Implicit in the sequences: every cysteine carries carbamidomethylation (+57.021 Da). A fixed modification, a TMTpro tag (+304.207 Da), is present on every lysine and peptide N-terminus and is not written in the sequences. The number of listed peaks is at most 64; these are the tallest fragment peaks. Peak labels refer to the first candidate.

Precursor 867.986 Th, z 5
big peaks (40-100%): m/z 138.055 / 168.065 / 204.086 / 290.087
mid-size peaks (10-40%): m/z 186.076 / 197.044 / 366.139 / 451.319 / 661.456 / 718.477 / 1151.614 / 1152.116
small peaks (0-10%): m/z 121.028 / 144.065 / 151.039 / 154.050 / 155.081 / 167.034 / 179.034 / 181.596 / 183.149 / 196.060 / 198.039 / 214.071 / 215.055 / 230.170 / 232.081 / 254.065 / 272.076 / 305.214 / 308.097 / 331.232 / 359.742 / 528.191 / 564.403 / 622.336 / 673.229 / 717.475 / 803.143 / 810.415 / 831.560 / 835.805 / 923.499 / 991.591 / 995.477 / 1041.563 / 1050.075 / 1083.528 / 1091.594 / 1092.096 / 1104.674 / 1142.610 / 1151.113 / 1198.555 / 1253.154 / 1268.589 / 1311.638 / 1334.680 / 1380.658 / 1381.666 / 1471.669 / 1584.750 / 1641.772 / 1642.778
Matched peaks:
| m/z | ion |
|---|---|
| 138.055 | HexNAc fragment |
| 144.065 | HexNAc fragment |
| 155.081 | internal GP |
| 168.065 | HexNAc-2H2O |
| 186.076 | HexNAc-H2O |
| 204.086 | HexNAc |
| 290.087 | NeuGc-H2O |
| 305.214 | cleaved tag |
| 308.097 | NeuGc |
| 331.232 | y3²⁺ |
| 359.742 | y4²⁺ |
| 366.139 | HexHexNAc |
| 451.319 | y1 |
| 528.191 | Hex2HexNAc |
| 564.403 | y2 |
| 661.456 | y3 |
| 718.477 | y4 |
| 831.560 | y5 |
| 991.591 | y6 |
| 995.477 | b6 |
| 1050.075 | Y0²⁺ |
| 1104.674 | y7 |
| 1151.614 | Y1²⁺ |
| 1152.116 | Y1²⁺ 13C |
| 1253.154 | Y2²⁺ |
| 1268.589 | b8 |
| 1381.666 | b9 |
Peptide call: N(HexNAc4Hex5NeuGc2)STLCDLCIGPLK, 90%
Modified residues: an N-glycan of composition HexNAc4Hex5NeuGc2 on N1; Calculated mass: 4334.9035 Da; Explained intensity: 81%; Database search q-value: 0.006; Order not shown by the fragments: N1-D6

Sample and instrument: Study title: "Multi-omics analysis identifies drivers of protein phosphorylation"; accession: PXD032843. The material is from Mus musculus. Urea lysis, reduction/alkylation, Lys-C/trypsin digestion, TMT16plex (heart, kidney) or TMT11plex (liver) labelling with pooled reference channel, Fe-NTA phosphopeptide enrichment; nanoLC on Orbitrap Eclipse/Lumos, SPS-MS3, FAIMS. Protease for the digest: trypsin. The method of fragmentation was HCD.